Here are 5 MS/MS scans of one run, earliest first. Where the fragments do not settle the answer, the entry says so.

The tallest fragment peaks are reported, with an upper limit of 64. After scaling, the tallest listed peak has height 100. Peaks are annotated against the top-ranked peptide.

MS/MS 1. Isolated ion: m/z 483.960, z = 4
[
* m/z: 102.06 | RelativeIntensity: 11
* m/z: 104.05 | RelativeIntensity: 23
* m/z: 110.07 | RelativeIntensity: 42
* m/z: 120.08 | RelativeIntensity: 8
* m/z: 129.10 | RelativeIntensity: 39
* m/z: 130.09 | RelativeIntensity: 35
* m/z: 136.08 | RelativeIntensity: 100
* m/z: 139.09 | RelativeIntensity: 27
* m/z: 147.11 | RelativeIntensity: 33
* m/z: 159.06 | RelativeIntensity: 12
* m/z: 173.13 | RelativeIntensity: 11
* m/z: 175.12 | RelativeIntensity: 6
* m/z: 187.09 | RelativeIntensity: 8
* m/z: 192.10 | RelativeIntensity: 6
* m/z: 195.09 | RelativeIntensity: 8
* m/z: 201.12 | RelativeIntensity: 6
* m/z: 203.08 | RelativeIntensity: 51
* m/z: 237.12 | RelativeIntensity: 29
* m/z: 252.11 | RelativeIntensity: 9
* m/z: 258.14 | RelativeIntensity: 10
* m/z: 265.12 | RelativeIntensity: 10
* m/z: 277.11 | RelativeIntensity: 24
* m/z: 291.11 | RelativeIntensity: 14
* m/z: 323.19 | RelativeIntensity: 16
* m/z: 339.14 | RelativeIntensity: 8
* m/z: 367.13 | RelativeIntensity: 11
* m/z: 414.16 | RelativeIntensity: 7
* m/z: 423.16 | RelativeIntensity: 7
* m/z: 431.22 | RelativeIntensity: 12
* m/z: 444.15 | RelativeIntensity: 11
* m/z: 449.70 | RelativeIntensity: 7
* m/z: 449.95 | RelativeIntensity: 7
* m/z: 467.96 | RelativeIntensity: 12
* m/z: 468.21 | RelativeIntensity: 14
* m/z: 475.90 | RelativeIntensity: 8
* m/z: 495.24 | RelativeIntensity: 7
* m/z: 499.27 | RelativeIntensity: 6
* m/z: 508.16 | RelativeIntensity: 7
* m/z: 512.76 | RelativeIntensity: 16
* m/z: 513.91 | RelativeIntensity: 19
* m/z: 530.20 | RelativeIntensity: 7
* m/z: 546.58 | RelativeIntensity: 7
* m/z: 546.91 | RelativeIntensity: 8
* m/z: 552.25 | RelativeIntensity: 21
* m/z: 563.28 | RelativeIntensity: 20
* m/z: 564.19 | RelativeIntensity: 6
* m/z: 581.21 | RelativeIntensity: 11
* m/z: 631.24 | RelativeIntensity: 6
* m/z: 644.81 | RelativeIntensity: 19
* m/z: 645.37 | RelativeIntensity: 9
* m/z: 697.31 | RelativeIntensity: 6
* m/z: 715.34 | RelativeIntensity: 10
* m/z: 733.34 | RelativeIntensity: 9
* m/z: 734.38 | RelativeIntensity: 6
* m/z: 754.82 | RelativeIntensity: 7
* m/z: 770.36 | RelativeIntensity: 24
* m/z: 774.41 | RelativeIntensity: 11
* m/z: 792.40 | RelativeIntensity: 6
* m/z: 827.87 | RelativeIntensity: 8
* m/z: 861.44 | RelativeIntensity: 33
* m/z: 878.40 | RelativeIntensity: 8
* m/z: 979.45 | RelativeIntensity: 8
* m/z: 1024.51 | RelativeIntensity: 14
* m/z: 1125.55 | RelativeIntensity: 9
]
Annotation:
ion	m/z
y1	147.11
y5	645.37
y5(2+)	323.19
y6	774.41
y7	861.44
y7(2+)	431.22
y8	1024.51
y8(2+)	512.76
y9	1125.55
y9(2+)	563.28
y10(2+)	644.81
y11(3+)	475.90
y13(2+)	770.36
y13(3+)	513.91
y14(2+)	827.87
y14(3+)	552.25
y1-18	129.10
y1-17	130.09
y2-18	258.14
y12-17(2+)	733.34
b5-64	444.15
b6-64	581.21
p-64(4+)	467.96
internal GH	195.09
internal YT-28	237.12
internal GGH	252.11
internal YT	265.12
internal N(deam)GGH	367.13
E immonium	102.06
M immonium	104.05
H immonium	110.07
Y immonium	136.08
p-64(4+) isotope	468.21
Interpretation: M(ox)MN(deam)GGHYTYSENRVEK
Confidence in the match: weak, 60%
Also possible: MM(ox)N(deam)GGHYTYSENRVEK - weak, 40%
From protein: Parkinson disease protein 7 (PARK7, Q99497); Position in protein: 133-148; Measured neutral mass: 1931.811 Da

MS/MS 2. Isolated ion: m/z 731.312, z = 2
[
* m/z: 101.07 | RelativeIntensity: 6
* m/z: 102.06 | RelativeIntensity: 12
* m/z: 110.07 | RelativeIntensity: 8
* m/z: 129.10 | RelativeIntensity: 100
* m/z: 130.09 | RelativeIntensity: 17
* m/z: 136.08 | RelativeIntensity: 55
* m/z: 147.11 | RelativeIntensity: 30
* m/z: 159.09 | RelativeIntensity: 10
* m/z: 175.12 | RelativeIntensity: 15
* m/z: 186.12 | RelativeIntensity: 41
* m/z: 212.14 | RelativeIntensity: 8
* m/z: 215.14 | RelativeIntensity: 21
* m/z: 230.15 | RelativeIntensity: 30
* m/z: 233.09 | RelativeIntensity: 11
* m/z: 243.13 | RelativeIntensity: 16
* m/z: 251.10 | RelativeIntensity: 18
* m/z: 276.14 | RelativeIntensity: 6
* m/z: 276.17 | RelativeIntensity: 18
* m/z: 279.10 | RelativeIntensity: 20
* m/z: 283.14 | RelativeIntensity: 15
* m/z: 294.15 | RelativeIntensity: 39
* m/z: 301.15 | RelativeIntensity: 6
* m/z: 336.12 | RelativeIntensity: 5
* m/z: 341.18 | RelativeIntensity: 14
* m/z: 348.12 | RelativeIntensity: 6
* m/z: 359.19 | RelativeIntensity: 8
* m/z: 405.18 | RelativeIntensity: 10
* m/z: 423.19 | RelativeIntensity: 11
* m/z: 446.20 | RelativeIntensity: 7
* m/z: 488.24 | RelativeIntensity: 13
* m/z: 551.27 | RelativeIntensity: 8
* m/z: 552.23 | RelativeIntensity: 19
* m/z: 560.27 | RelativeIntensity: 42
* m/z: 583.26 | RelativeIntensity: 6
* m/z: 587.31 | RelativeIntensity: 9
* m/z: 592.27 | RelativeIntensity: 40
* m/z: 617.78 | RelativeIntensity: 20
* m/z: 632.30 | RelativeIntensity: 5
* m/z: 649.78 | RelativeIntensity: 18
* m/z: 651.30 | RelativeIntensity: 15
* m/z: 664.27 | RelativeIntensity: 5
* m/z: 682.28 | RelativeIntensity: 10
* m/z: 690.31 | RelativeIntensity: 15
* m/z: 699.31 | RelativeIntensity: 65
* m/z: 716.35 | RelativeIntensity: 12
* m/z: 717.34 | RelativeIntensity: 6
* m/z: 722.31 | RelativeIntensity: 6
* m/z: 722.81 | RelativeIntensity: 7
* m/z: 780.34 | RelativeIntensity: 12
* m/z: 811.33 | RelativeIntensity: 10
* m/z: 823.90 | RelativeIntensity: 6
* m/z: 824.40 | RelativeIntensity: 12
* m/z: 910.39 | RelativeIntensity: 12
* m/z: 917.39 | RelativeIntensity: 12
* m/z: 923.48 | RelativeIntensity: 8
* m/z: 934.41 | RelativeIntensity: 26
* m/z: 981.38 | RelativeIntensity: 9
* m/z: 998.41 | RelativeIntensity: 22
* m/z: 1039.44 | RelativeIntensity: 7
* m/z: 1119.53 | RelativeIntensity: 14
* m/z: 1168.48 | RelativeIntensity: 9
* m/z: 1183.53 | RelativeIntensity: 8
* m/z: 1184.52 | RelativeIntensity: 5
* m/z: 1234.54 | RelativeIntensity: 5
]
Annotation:
ion	m/z
y1	147.11
y2	294.15
y3	423.19
y4	552.23
y5	651.30
y6	780.34
y7	998.41
y9	1183.53
y9(2+)	592.27
y10(2+)	649.78
b2	279.10
b3	336.12
b5	682.28
b6	811.33
b7	910.39
b8	1039.44
b9	1168.48
y1-18	129.10
y1-17	130.09
y2-64	230.15
y2-18	276.14
y3-64	359.19
y3-18	405.18
y4-64	488.24
y5-64	587.31
y6-64	716.35
y7-64	934.41
y7-17	981.38
y9-64	1119.53
y9-64(2+)	560.27
y9-18(2+)	583.26
y10-64(2+)	617.78
b4-18	446.20
b5-18	664.27
a2	251.10
p-64(2+)	699.31
p-18(2+)	722.31
internal GK	186.12
internal DGK	301.15
internal W(diox)E	348.12
E immonium	102.06
Y immonium	136.08
W immonium	159.09
p-18(2+) isotope	722.81
Interpretation: YDGKW(diox)EVEEM(ox)K
Confidence in the match: strong, 90%
Theoretical neutral mass: 1460.6130 Da; From protein: Calnexin (CANX, P27824); Position in protein: 100-110; Measured neutral mass: 1460.609 Da; Order not fixed by the main ion series: none

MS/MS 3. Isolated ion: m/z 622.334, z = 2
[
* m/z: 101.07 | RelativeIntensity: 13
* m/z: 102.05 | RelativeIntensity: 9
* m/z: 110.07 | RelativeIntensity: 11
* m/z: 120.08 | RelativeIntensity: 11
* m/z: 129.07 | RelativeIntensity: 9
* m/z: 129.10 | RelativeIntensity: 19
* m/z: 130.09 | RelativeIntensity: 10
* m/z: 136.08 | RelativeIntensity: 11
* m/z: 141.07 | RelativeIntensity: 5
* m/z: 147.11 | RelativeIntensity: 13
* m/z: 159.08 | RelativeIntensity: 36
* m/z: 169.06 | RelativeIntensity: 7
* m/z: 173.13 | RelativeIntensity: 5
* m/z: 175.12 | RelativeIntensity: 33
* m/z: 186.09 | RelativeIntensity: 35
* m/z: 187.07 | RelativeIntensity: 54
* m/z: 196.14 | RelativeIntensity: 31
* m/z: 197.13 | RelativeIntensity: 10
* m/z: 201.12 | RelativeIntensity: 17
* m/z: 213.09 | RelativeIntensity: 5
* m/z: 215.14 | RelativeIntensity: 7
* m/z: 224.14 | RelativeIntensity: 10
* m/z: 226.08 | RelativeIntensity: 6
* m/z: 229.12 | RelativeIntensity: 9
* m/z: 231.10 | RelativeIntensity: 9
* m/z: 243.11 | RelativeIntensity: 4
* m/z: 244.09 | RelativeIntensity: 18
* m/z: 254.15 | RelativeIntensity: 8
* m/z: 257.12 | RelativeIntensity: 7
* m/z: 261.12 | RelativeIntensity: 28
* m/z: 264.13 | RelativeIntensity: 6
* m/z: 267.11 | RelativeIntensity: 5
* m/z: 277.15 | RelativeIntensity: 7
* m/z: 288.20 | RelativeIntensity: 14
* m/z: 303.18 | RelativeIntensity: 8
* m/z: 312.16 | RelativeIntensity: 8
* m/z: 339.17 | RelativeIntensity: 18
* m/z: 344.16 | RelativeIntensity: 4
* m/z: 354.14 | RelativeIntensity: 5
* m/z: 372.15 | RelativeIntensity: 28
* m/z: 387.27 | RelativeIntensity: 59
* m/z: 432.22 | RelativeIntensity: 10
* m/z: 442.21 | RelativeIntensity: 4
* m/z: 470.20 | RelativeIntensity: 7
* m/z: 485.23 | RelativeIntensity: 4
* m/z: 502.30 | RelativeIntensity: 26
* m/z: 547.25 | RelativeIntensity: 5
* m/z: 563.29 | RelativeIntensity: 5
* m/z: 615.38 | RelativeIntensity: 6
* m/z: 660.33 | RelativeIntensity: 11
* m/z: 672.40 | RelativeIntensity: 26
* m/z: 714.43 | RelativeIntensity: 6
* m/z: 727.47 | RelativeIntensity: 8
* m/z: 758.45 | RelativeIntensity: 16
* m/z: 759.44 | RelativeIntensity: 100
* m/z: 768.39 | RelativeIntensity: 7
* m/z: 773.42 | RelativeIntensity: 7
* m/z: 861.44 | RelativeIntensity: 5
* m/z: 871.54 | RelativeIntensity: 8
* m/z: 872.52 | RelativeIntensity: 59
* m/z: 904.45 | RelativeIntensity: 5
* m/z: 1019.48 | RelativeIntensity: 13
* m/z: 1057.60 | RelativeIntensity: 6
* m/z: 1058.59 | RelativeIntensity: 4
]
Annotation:
ion	m/z
y1	175.12
y2	288.20
y3	387.27
y4	502.30
y5	615.38
y6	672.40
y7	759.44
y8	872.52
y10	1057.60
b2	187.07
b3	244.09
b4	372.15
b5	485.23
b2-18	169.06
b3-18	226.08
b4-18	354.14
a2	159.08
a4	344.16
internal AG	129.07
internal IS-28	173.13
internal GQ	186.09
internal IS	201.12
internal LN(deam)	229.12
internal AGQ	257.12
Q immonium	101.07
Interpretation: DAGQISGLN(deam)VLR
Confidence in the match: very strong, 99%
Theoretical neutral mass: 1242.6568 Da; From protein: Stress-70 protein, mitochondrial (HSPA9, P38646); Position in protein: 207-218; Measured neutral mass: 1242.653 Da; Order not fixed by the main ion series: D1-A2

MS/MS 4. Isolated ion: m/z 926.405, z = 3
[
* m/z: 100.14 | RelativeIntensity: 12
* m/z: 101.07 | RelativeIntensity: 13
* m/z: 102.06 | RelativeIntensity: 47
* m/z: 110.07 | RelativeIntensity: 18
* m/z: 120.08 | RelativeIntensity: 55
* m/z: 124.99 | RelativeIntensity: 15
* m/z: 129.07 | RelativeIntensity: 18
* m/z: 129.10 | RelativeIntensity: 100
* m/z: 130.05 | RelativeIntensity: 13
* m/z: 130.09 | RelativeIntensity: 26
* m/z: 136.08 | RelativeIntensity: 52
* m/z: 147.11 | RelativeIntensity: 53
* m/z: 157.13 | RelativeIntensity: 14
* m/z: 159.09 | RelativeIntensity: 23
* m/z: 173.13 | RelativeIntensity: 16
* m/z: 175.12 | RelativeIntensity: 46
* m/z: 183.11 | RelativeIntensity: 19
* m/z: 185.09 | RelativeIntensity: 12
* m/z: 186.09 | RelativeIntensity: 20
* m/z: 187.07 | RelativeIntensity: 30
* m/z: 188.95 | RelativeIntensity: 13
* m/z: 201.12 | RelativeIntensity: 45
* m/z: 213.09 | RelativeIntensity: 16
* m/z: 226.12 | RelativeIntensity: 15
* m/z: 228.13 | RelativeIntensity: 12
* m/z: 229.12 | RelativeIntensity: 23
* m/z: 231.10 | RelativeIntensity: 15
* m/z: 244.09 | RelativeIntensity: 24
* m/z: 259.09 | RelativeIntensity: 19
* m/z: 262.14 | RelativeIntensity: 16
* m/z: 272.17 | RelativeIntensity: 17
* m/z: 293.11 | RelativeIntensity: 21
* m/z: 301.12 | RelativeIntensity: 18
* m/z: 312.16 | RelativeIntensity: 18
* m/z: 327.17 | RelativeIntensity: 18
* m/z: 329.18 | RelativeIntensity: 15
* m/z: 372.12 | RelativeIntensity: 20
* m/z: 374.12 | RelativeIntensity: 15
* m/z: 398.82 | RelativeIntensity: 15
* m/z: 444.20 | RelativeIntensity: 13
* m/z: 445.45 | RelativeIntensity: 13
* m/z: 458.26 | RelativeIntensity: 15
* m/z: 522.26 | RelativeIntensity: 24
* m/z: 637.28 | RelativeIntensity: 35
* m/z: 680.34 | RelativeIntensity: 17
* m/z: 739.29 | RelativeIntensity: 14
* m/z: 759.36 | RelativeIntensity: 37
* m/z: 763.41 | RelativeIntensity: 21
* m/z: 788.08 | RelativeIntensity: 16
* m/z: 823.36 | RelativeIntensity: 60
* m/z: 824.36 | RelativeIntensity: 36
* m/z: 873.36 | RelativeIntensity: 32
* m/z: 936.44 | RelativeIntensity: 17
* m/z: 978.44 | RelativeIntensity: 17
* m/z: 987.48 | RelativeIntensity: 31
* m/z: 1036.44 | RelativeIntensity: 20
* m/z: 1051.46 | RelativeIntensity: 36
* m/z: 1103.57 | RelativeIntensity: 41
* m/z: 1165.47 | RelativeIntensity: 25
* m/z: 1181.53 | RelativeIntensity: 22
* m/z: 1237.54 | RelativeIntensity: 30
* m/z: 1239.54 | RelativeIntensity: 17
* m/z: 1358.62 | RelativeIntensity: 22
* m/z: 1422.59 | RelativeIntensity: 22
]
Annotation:
ion	m/z
y1	147.11
y2	262.14
y4	522.26
y5	637.28
y6	823.36
y7	936.44
y8	1051.46
y12	1422.59
b7	873.36
b8	1036.44
b9	1165.47
y1-18	129.10
y1-17	130.09
y4-64	458.26
y6-64	759.36
Q immonium	101.07
E immonium	102.06
Y immonium	136.08
W immonium	159.09
Interpretation: LKEEEDEYETSGEGQDIWDM(ox)LDK at M+2
Confidence in the match: strong, 90%
Theoretical neutral mass: 2774.1753 Da; From protein: Tyrosyl-DNA phosphodiesterase 1 (TDP1, Q9NUW8); Position in protein: 138-160; Measured neutral mass: 2776.193 Da (M+2 peak); Order not fixed by the main ion series: L1-E7, T10-S11, G12-Q15, M20-L21

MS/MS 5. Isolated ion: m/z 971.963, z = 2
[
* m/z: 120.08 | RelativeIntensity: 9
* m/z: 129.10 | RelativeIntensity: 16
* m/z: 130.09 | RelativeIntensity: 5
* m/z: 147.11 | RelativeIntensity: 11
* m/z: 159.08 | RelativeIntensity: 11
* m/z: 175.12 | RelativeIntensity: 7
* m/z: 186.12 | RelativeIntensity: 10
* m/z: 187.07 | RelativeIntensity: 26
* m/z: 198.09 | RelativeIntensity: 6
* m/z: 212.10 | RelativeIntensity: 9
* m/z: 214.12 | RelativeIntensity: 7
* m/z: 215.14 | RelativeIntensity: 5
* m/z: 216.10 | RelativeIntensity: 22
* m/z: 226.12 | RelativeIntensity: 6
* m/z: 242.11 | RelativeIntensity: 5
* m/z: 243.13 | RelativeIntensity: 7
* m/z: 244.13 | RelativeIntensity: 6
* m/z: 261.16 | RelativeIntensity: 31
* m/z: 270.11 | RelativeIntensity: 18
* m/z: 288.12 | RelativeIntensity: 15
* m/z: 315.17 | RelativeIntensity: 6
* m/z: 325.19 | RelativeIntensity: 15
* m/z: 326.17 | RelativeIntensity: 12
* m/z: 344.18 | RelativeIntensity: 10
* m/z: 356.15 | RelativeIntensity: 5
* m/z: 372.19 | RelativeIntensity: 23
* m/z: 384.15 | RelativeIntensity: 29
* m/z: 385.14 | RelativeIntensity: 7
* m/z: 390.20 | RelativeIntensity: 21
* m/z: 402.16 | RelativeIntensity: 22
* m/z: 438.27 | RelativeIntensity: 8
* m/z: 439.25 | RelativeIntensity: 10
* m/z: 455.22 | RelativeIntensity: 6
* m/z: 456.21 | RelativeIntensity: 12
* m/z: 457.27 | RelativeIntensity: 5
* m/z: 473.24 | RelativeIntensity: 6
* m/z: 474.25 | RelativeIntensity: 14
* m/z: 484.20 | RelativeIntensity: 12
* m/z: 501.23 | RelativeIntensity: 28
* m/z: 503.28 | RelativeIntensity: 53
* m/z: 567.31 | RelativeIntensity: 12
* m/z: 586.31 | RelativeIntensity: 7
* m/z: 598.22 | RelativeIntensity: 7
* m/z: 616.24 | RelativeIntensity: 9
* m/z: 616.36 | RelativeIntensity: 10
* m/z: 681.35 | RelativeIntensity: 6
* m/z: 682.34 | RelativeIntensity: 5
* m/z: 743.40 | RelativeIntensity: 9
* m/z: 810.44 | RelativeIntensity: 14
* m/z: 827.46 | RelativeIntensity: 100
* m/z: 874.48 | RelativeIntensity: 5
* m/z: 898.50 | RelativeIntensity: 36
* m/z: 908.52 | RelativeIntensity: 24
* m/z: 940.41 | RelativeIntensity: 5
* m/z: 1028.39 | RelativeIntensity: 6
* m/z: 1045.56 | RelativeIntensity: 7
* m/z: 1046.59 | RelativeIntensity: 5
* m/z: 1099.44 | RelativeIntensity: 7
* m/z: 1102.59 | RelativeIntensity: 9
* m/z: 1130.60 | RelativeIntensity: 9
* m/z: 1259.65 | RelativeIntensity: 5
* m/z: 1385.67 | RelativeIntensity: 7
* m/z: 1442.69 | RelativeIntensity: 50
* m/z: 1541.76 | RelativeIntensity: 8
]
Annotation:
ion	m/z
y1	147.11
y2	261.16
y3	390.20
y4	503.28
y5	616.36
y7	827.46
y8	898.50
y9	1045.56
y10	1102.59
y13	1385.67
y14	1442.69
y15	1541.76
b2	187.07
b3	288.12
b4	402.16
b5	501.23
y1-18	129.10
y1-17	130.09
y2-17	244.13
y3-18	372.19
y7-17	810.44
b3-18	270.11
b4-18	384.15
b5-17	484.20
b11-17	1028.39
b12-17	1099.44
a2	159.08
a5	473.24
internal NV-28	186.12
internal TN-18	198.09
internal PN	212.10
internal NV	214.12
internal TN	216.10
internal TNV	315.17
internal PNI	325.19
internal PNIL	438.27
internal PNILE	567.31
internal PNILEN	681.35
F immonium	120.08
Interpretation: DATNVGD(-h2o)EGGFAPNILENK
Confidence in the match: weak, 60%
Also possible: DATNVGDE(-h2o)GGFAPNILENK - very weak, 25%
From protein: Alpha-enolase (ENO1, P06733); Position in protein: 203-221; Measured neutral mass: 1941.911 Da

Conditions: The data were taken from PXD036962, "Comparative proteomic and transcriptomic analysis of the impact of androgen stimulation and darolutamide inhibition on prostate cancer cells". The biological material was derived from Homo sapiens. Androgen-sensitive VCaP prostate cancer cells were stimulated with the synthetic androgen R1881 and treated with the AR antagonist darolutamide, and profiled by label-free proteomics at two time points. The study compares protein responses with transcript responses to androgen stimulation and AR inhibition. The sample: strain: VCaP; material: prostate cancer cell line. The peptides come from proteins digested with trypsin. Mass spectrometer Q Exactive Plus, fragmentation HCD.